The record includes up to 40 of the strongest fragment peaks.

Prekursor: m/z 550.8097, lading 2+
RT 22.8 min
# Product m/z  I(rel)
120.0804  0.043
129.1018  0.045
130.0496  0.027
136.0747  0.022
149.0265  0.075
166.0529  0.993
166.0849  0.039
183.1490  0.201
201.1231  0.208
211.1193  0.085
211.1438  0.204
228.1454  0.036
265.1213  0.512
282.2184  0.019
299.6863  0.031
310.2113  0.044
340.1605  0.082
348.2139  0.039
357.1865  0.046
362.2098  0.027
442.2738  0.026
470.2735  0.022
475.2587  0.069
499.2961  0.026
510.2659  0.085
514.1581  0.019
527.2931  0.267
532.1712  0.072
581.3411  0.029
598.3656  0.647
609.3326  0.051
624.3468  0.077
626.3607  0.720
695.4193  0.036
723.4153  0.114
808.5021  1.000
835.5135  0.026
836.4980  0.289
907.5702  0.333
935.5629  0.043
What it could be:
- ARELGVPIVM(ox) 99%
Formula: C48H85N13O14S | Calculated mass: 1099.6060 Da | Precursor error: -1.0 ppm | Intensity explained: 92% | Cleavages seen: 8 of 9
Matched peaks:
* 166.0529 = y1
* 183.1490 = int(PI-CO)
* 201.1231 = y2-CH4SO
* 211.1193 = b2-NH3
* 211.1438 = int(PI)
* 228.1454 = b2
* 265.1213 = y2
* 310.2113 = int(VPI)
* 340.1605 = b3-NH3
* 357.1865 = b3
* 362.2098 = b7^2
* 442.2738 = a4
* 470.2735 = b4
* 475.2587 = y4
* 499.2961 = a5
* 510.2659 = b5-NH3
* 527.2931 = b5
* 598.3656 = a6
* 609.3326 = b6-NH3
* 626.3607 = b6
* 695.4193 = a7
* 723.4153 = b7
* 808.5021 = a8
* 836.4980 = b8
* 907.5702 = a9
* 935.5629 = b9

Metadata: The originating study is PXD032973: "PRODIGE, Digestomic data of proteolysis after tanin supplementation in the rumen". The sample was sourced from Medicago x varia. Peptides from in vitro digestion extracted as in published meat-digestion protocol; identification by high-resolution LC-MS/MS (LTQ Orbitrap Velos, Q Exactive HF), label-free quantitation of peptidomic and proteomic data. Note that the peptides were measured with no protease digestion.